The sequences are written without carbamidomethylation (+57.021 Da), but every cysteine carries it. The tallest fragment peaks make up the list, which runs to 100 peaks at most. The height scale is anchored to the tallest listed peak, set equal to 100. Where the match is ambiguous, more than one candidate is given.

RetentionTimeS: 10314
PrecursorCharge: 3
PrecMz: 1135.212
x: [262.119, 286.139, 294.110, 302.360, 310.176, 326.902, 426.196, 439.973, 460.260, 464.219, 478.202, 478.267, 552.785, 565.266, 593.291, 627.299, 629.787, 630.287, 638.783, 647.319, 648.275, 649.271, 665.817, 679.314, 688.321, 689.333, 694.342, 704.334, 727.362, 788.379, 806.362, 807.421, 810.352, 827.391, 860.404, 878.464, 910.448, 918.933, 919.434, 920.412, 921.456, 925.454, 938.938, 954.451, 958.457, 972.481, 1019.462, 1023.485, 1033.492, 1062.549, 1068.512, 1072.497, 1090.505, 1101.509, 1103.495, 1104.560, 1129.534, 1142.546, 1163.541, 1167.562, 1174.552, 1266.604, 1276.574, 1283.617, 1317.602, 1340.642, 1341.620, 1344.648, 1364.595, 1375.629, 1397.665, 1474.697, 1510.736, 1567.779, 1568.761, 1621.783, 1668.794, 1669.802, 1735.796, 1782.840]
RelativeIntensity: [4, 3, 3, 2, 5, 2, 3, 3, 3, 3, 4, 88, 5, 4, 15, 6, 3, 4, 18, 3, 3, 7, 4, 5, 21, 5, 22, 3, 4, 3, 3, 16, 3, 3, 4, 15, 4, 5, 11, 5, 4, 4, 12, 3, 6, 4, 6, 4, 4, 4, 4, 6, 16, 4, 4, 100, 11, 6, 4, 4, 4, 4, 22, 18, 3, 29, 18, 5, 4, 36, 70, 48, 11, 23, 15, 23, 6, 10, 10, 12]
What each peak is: -
Peptide candidates: unassigned
Neutral mass: 3402.614 Da

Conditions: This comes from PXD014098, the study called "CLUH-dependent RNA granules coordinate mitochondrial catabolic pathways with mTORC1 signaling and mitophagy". Organism of origin: Mus musculus. Proteins were proteolysed with trypsin. How were the spectra acquired? On Q Exactive, using HCD.